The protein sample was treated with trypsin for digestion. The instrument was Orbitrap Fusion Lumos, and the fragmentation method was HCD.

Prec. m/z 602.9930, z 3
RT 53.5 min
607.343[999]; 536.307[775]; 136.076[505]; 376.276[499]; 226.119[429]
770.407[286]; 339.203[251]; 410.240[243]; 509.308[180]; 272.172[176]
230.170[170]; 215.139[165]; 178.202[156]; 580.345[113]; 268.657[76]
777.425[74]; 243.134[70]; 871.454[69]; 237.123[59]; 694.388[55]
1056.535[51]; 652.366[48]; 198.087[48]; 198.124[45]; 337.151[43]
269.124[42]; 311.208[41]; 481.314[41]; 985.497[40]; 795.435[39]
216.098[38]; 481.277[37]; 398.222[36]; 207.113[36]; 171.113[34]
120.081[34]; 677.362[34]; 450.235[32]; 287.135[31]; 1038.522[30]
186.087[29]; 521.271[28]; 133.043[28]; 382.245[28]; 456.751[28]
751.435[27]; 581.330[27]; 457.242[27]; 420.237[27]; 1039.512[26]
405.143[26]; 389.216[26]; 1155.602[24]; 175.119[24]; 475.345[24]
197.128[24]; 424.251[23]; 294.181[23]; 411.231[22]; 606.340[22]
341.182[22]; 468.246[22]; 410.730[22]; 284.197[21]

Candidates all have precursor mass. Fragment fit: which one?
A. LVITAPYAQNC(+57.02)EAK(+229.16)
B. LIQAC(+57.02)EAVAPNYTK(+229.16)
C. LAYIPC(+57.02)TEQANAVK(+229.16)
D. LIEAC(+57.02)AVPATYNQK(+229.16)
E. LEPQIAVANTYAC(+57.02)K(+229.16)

Candidate E, LEPQIAVANTYAC(+57.02)K(+229.16). Matches among the b and y ions: 1 for A, 1 for B, 2 for C, 1 for D and 14 for E.

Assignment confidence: 0.99
Assignments: 133.043 = C(cam) immonium; 136.076 = Y immonium; 171.113 = internal AV; 186.087 = internal AN; 198.087 = internal NT-H2O; 198.124 = internal PQ-CO; 215.139 = a2; 216.098 = internal NT; 226.119 = internal PQ; 230.170 = tag ion; 243.134 = b2; 268.657 = y2 2+; 269.124 = internal ANT-H2O; 284.197 = internal IAV; 287.135 = internal ANT; 339.203 = internal PQI; 376.276 = y1; 410.240 = internal PQIA; 450.235 = b4-H2O; 468.246 = b4; 509.308 = internal PQIAV; 536.307 = y2; 580.345 = internal PQIAVA; 581.330 = b5; 607.343 = y3; 652.366 = b6; 751.435 = b7; 770.407 = y4; 871.454 = y5; 985.497 = y6; 1038.522 = y7-H2O; 1039.512 = y7-NH3; 1056.535 = y7; 1155.602 = y8